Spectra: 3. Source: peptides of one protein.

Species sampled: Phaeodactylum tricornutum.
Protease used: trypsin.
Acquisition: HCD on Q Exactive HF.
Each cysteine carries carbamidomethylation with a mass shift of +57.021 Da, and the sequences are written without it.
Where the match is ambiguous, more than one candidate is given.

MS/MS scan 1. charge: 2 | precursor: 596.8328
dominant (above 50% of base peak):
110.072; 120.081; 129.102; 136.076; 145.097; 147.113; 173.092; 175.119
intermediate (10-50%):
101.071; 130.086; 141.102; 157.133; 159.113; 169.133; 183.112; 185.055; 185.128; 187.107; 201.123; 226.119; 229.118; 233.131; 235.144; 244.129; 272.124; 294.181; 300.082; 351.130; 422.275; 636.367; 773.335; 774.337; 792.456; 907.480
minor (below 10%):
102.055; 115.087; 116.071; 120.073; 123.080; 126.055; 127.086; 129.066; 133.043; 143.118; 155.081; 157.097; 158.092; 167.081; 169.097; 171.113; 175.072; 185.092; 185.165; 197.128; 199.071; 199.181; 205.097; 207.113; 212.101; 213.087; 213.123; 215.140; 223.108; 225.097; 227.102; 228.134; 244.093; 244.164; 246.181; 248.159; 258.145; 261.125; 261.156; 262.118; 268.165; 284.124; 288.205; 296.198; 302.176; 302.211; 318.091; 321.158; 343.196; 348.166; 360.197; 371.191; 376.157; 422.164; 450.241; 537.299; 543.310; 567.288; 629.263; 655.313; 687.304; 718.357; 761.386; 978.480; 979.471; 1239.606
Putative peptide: TAIDGVVDKFK
Confidence: near certain, 99%
Fragment assignments: y1 +K (147.113); y2 +F (294.181); y3 +K (422.275); y4 +D (537.299); y5 +V (636.367); y7 +GV (792.456); y8 +D (907.480); b2 +TA (173.092); b9(2+) (450.241); y1-H2O (129.102); y1-NH3 (130.086); b2-H2O (155.081); b3-H2O (268.165); a2 (145.097); int DGV (272.124); int VDK (343.196); int DGVV (371.191); F immonium (120.081)

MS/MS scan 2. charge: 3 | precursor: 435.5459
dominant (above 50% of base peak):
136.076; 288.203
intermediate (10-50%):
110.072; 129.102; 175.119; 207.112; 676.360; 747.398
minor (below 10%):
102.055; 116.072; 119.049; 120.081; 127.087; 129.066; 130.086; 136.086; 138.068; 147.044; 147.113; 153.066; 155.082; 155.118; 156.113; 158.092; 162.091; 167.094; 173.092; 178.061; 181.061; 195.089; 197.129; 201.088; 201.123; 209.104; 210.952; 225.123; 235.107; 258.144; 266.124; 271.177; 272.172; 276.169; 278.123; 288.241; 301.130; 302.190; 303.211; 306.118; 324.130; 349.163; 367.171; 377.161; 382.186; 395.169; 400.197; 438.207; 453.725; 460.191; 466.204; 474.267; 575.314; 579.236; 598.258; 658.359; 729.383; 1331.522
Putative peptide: YAEGHATTADIR
Confidence: near certain, 99%
Fragment assignments: y1 +R (175.119); y2 +I (288.203); y4 +AD (474.267); y5 +T (575.314); y6 +T (676.360); y7 +A (747.398); b2 +YA (235.107); y1-NH3 (158.092); y2-NH3 (271.177); y7-H2O (729.383); a2 (207.112); int AT-H2O (155.082); int GH-CO (167.094); int AT (173.092); int GH (195.089); int AE (201.088); int HA (209.104); int GHA (266.124); int EGH-H2O (306.118); int EGH (324.130); int GHAT (367.171); int AEGH (395.169); E immonium (102.055); H immonium (110.072); Y immonium (136.076)

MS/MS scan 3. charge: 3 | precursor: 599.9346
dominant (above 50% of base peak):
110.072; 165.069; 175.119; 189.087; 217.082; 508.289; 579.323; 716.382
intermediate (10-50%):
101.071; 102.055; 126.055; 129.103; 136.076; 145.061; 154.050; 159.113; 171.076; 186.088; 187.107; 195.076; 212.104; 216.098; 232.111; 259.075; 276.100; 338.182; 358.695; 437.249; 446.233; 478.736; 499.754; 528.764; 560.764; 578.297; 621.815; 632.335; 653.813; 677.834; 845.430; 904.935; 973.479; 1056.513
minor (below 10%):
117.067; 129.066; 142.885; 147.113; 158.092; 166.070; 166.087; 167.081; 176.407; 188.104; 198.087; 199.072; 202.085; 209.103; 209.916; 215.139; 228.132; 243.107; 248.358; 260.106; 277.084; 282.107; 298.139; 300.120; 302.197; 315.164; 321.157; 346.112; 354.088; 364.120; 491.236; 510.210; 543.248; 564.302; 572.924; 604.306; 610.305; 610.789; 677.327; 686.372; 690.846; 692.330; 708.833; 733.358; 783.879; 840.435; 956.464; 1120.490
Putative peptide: SEM[Oxidation]QSVM[Oxidation]QEHAAVYR
Confidence: near certain, 99%
Fragment assignments: y1 +R (175.119); y2 +Y (338.182); y3 +V (437.249); y4 +A (508.289); y5 +A (579.323); y6 +H (716.382); y6(2+) (358.695); y7 +E (845.430); y8 +Q (973.479); y9(2+) +M[Oxidation] (560.764); y10(2+) +V (610.305); y11(2+) +S (653.813); b2 +SE (217.082); b3 +M[Oxidation] (364.120); y1-NH3 (158.092); y2-NH3 (321.157); y8-NH3 (956.464); y8-NH3(2+) (478.736); y9-CH4SO(2+) (528.764); y10-CH4SO(2+) (578.297); y11-CH4SO(2+) (621.815); y12-H2O(2+) (708.833); b2-H2O (199.072); b3-CH4SO (300.120); b3-H2O (346.112); a2 (189.087); int SV-CO (159.113); int SV (187.107); int QS-CO (188.104); int QS-H2O (198.087); int HA (209.103); int QS (216.098); int EM[Oxidation]-H2O (259.075); int M[Oxidation]Q (276.100); int EM[Oxidation] (277.084); int QSV (315.164); Q immonium (101.071); E immonium (102.055); H immonium (110.072); Y immonium (136.076)

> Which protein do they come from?
succinate dehydrogenase (PTTT1_LOCUS43282, A0A8J9SUC5).

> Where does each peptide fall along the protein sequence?
YAEGHATTADIR (144-155), SEMQSVMQEHAAVYR (156-170), TAIDGVVDKFK (180-190).

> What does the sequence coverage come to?
Coverage: 38 of 290 residues, 13%.